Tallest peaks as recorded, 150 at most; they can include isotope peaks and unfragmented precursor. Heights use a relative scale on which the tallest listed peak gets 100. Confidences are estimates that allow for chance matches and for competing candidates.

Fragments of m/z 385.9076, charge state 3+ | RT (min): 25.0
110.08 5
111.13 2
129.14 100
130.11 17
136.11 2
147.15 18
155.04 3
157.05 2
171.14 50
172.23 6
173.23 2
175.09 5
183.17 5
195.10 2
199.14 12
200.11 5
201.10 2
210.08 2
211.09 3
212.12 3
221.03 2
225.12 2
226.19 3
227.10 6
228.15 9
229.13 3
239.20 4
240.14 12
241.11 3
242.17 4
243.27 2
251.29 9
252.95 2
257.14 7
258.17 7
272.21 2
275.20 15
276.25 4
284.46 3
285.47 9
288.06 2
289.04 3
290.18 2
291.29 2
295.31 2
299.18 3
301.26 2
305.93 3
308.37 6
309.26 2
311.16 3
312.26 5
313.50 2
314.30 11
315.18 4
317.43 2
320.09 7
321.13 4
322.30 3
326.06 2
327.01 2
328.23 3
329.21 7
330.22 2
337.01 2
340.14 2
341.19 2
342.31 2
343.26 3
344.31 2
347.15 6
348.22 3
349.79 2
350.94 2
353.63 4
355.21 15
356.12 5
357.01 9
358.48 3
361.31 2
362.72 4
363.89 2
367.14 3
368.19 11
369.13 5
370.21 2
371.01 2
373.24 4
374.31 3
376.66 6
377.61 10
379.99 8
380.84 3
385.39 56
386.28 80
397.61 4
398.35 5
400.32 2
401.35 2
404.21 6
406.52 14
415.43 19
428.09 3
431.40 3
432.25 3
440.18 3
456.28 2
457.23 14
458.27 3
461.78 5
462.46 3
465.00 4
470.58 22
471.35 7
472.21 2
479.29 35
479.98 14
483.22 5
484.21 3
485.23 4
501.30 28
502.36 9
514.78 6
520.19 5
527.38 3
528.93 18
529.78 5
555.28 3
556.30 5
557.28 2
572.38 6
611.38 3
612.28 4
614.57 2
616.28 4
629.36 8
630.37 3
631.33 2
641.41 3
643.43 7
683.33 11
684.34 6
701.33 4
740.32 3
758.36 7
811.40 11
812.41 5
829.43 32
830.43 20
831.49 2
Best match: VVKAEKPEKK - 99%
Molecular formula: C52H94N14O15; Monoisotopic mass: 1154.7023 Da; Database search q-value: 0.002; Protein: Protein PRRC2C (Prrc2c, Q3TLH4)
Ions assigned: 129.14: y1-18; 171.14: a2; 479.29: y8^2; 829.43: y7; 501.30: y4; 830.43: y7 13C; 415.43: y7^2; 147.15: y1; 528.93: y9^2; 275.20: y2; 199.14: b2; 368.19: b7-17^2 or b7-18^2; 251.29: y4^2; 502.36: y4 13C; 629.36: y5; 404.21: y3; 398.35: b4; 630.37: y5 13C; 527.38: b5

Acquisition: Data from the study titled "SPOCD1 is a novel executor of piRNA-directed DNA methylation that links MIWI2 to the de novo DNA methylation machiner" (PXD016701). The sample comes from Mus musculus. The sample: material: foetal testis; time: embryonic day 16.5; genotype: Spocd1 HA-tagged (Spocd1HA/+); treatment: benzonase; extract: anti-HA immunoprecipitation. The digesting enzyme was trypsin. Acquisition: HCD on Orbitrap Fusion Lumos. Fragment masses are of low resolution, good to about 0.5 m/z.